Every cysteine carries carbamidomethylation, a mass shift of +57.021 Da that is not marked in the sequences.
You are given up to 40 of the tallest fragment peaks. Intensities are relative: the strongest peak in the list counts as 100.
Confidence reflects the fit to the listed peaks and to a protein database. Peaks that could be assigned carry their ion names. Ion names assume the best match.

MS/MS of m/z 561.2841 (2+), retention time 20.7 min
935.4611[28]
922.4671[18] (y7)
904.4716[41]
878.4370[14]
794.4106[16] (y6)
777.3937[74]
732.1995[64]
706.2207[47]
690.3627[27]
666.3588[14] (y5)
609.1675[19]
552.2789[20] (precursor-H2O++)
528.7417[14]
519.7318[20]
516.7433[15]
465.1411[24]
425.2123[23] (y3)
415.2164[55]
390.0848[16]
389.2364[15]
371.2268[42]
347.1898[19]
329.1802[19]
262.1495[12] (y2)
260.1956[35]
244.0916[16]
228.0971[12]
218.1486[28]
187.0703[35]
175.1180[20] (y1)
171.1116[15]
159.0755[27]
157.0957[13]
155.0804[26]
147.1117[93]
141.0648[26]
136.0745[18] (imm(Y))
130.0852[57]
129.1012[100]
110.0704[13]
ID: QAQQQIYSR - 0.99
Modifications: none
Explained intensity: 12%
Bonds covered: 6 of 8
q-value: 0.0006
Protein match: ECF subfamily RNA polymerase sigma-24 subunit (Fjoh_1787, A5FIZ6)
Taxon: Flavobacterium johnsoniae
Residues the ladder does not order: Q1-A2, Q5-I6
Likely also present: ADGTSETIEAK (2+, m/z 561.27): 147.1117 = y1, 187.0703 = b2, 218.1486 = y2, 244.0916 = b3, 347.1898 = y3, 690.3627 = y6, 777.3937 = y7, 878.4370 = y8, 935.4611 = y9

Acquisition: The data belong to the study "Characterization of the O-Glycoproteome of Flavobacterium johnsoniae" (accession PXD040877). Taxon: Flavobacterium johnsoniae UW101. Cells fractionated into membrane, soluble and culture fluid; SDS-PAGE, 12 gel bands excised, in-gel trypsin digestion; label-free LC-MS/MS on Orbitrap Fusion Lumos. Experimental condition: strain: UW101; material: soluble fraction; extract: SDS-PAGE gel bands, trypsin digest. Protein cleavage by trypsin. Measurements were performed with Orbitrap Fusion Lumos as the instrument.